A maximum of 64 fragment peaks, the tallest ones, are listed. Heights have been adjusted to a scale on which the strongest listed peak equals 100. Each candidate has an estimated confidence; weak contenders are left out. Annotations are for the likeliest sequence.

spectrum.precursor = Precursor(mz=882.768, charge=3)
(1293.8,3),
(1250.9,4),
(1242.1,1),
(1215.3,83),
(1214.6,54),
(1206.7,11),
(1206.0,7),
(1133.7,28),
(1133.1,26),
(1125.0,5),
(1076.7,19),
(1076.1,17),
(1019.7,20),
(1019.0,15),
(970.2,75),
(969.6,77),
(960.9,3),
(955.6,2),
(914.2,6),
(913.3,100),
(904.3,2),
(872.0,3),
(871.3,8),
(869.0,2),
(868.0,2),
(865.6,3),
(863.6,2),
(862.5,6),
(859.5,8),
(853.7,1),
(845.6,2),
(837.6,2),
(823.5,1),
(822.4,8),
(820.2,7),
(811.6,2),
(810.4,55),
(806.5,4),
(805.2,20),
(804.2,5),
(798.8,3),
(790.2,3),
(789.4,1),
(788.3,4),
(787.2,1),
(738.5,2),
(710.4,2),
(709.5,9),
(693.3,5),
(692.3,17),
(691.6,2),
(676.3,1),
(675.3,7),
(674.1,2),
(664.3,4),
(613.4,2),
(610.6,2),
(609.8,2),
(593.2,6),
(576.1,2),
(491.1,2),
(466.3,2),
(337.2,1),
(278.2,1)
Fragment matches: 913.3 y15^2+, 969.6 y16^2+, 810.4 y20^3+, 1214.6 y20^2+, 1133.1 y19^2+, 805.2 b7-NH3, 1076.1 y18^2+, 692.3 b6-NH3, 1019.0 y17^2+, 709.5 b6 or y6-NH3, 822.4 b7, 820.2 y13^2+, 593.2 b5-NH3, 862.5 b8-NH3, 693.3 b6-NH3 iso1, 1250.9 b21^2+, 863.6 b8-NH3 iso1, 823.5 b7 iso1
Plausible peptides:
- AFYNNVLGEYEEYVTKLFGFDK, probability 99%
Chemical formula: C126H176N26O37
Stretches of unproven order: A1-F2, G8-E9, Y10-D21

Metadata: The sample was taken from Magallana gigas. Sample conditions: material: gill mitochondria. The enzyme used for digestion was trypsin. Precursors were fragmented using CID. Fragment masses are of low resolution, good to about 0.5 m/z.